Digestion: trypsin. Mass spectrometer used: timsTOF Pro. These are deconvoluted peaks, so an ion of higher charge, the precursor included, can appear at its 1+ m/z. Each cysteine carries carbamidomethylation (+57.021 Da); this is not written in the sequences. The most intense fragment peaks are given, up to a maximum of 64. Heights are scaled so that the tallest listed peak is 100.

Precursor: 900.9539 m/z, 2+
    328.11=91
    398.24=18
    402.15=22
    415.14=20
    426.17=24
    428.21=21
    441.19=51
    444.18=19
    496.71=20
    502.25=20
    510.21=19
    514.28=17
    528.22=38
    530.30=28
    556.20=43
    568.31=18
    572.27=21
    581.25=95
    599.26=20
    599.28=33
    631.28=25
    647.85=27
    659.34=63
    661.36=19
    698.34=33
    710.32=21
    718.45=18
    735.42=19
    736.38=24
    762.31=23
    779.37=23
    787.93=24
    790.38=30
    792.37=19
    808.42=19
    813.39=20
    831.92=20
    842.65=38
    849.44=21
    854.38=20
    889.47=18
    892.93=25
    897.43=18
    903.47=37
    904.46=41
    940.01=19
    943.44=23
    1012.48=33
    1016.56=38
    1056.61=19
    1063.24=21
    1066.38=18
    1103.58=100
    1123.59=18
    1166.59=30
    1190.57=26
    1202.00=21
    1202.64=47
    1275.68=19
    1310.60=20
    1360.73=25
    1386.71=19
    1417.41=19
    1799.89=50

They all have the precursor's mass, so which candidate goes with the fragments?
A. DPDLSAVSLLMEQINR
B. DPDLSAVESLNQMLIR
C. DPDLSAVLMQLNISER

DPDLSAVSLLMEQINR, candidate A.

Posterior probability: 99%
Assignments: {"y4": 530.30, "y5": 659.34, "y6": 790.38, "y7": 903.47, "y8": 1016.56, "y9": 1103.58, "y10": 1202.64, "y12": 1360.73, "b3": 328.11, "b4": 441.19, "b5": 528.22, "b6": 599.26, "b7": 698.34, "b5-H2O": 510.21, "b6-H2O": 581.25}